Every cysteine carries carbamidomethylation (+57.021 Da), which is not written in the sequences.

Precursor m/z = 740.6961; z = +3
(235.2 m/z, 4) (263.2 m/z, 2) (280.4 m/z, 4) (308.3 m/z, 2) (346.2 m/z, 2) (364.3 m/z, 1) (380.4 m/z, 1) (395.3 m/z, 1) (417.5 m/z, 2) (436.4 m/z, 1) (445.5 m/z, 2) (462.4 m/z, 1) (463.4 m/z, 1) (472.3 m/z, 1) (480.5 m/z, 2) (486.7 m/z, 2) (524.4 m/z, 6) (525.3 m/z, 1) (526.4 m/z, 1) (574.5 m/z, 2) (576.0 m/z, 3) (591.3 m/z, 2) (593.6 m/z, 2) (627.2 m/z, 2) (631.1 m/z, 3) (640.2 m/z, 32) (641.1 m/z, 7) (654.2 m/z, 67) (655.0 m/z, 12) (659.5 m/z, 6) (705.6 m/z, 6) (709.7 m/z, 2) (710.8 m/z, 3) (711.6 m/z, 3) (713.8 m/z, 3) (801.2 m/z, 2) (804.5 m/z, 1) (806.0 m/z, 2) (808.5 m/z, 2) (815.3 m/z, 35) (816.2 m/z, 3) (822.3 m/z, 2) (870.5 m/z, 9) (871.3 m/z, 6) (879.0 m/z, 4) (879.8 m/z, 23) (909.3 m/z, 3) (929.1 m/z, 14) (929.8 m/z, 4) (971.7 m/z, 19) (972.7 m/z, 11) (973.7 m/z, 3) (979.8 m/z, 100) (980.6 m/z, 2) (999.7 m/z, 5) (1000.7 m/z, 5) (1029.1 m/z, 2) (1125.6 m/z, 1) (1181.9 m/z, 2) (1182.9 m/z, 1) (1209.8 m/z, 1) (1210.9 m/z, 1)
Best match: YVTVQPYTSQ[+0.9840]SKDEIGFEK (0.85)
Chemical formula: C100H150N22O35
Error: +1.4 ppm
Share of listed intensity explained: 41%
Backbone bonds with an ion: 4 of 18
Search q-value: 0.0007
Source protein: SH3 and PX domain-containing protein 2A (SH3PXD2A, Q5TCZ1)
Position in protein: 271-289
Measured neutral mass: 2219.066 Da
Peak identities: y14 2+ (815.3); y15 2+ (879.8); y16 2+ (929.1); y17 2+ (979.8); b2 (263.2); y15-H2O 2+ (870.5); b3-H2O (346.2); a2 (235.2)

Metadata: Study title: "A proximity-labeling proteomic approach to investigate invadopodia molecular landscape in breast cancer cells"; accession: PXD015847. Source organism: Homo sapiens. Experimental condition: strain: MDA-MB-231; material: cells; extract: avidin pulldown of biotinylated proteins. The protease used was trypsin. Acquisition instrument: LTQ Orbitrap Velos. Expect fragment mass errors of up to 0.5 m/z.